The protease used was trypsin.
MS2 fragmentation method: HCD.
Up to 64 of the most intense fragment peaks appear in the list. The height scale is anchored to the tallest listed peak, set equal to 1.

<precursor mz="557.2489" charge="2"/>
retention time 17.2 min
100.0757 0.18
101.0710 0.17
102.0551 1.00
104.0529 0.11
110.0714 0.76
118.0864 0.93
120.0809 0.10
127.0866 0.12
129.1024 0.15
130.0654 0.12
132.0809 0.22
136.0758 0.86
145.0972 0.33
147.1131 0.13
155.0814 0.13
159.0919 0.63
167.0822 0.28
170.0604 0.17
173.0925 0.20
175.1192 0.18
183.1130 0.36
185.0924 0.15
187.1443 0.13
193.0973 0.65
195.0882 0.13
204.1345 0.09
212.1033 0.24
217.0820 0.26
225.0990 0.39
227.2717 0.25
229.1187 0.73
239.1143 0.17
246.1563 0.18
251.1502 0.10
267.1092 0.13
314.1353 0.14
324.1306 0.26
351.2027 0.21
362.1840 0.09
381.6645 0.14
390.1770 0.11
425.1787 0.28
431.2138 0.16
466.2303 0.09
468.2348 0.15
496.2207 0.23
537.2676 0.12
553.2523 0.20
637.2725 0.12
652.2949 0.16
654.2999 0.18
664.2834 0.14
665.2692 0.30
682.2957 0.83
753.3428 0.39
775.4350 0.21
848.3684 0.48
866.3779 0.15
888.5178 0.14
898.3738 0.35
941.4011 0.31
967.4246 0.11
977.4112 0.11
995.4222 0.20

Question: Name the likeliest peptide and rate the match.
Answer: ATGMTDADFGK
ID confidence: 0.99

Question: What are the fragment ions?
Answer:
147.1131 → y(1)+
204.1345 → y(2)+
351.2027 → y(3)+
466.2303 → y(4)+
537.2676 → y(5)+
652.2949 → y(6)+
753.3428 → y(7)+
941.4011 → y(9)+
173.0925 → b(2)+
129.1024 → y(1)-H2O+
866.3779 → y(8)-H2O+
155.0814 → b(2)-H2O+
212.1033 → b(3)-H2O+
145.0972 → a(2)+
104.0529 → imm M
120.0809 → imm F

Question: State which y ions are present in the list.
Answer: y1, y2, y3, y4, y5, y6, y7 and y9.

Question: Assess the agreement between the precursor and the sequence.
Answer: A theoretical m/z of 557.2477 puts the error at +2.2 ppm.